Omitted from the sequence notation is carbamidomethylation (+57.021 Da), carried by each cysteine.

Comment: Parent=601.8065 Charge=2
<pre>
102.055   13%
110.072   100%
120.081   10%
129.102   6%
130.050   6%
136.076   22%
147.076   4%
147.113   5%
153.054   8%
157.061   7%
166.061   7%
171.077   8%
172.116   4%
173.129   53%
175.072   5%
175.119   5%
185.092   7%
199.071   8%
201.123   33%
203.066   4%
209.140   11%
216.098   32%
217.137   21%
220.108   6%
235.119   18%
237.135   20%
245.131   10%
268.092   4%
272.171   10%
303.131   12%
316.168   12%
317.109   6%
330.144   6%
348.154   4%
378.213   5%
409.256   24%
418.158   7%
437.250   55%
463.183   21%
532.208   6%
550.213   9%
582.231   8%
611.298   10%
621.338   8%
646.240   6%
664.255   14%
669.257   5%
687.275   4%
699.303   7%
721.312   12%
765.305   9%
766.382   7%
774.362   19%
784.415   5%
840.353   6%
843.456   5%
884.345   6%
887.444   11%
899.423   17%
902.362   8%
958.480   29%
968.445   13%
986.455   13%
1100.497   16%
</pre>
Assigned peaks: 175.119 = y1; 611.298 = y4; 774.362 = y5; 887.444 = y6; 958.480 = y7; 245.131 = b2; 316.168 = b3; 217.137 = a2; 136.076 = imm. Y
Top hit: MLALYYLCR
Chance of being right: 0.99
Modifications: only the fixed ones; Chemical formula: C55H87N13O13S2; Theoretical neutral mass: 1201.5988 Da; Error: -0.3 ppm; Intensity explained: 16%; Backbone bonds with an ion: 5 of 8; Residues the ladder does not order: M1-L2, Y6-C8

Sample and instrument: Organism of origin: Mus musculus. Experimental condition: material: testis; genotype: Dnali1 knockout; treatment: anti-DNALI1 immunoprecipitation; extract: anti-DNALI1 immunoprecipitate; method: Orbitrap Fusion HCD DDA. The proteins had been digested by trypsin. These are deconvoluted peaks, so an ion of higher charge, the precursor included, can appear at its 1+ m/z.